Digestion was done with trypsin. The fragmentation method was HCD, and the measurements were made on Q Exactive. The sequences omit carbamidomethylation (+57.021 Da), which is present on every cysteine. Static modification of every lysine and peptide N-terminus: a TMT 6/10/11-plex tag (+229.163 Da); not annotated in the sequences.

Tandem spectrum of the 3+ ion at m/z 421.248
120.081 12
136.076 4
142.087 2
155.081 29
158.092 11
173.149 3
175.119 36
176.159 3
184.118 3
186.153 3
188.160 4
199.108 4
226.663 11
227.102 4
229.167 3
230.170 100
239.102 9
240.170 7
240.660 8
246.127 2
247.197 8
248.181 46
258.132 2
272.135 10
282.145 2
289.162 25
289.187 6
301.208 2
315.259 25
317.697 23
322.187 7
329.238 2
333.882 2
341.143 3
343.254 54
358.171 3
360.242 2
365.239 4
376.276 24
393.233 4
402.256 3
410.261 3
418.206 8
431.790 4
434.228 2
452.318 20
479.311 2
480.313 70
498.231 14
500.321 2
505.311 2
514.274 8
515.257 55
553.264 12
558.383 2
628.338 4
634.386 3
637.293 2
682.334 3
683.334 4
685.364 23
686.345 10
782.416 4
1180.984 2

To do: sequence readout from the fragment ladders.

Precursor at m/z 421.248 and 3+, hence neutral mass 1260.722 Da.

Start at 19.018 (water plus a proton) and follow the y series from the C-terminus:
y1 175.119: +156.101 = R
y2 289.162: +114.043 = N
y3 418.206: +129.044 = E
y4 515.257: +97.051 = P
y5 628.338: +113.081 = L/I
y6 685.364: +57.026 = G
y7 782.416: +97.052 = P
From the final y ion to the whole peptide (MH+): 479.31 = a mass that would fit H + L/I, after taking off the terminal +229.16

b ions, from the N-terminus, starting at a proton (1.007):
b1 343.254: +342.247 = L/I with the terminal +229.16
b2 480.313: +137.059 = H
b4 634.386: +154.073 = a mass that would fit G + P

matched_peptide = LHPGLPENR; calculated_mass = 1260.714 Da. The mass differences alone cannot distinguish L from I.

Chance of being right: 90%
Interpreted peaks: internal-PG = 155.081 | y1-NH3 = 158.092 | y1 = 175.119 | internal-PE-CO = 199.108 | internal-PE = 227.102 | cleaved tag = 230.170 | b2++ = 240.660 | y4++ = 258.132 | y2-NH3 = 272.135 | y2 = 289.162 | b3++ = 289.187 | a1 = 315.259 | b4++ = 317.697 | internal-PEN = 341.143 | b1 = 343.254 | y3 = 418.206 | a2 = 452.318 | b2 = 480.313 | y4-NH3 = 498.231 | y4 = 515.257 | y5 = 628.338 | b4 = 634.386 | y6 = 685.364 | y7 = 782.416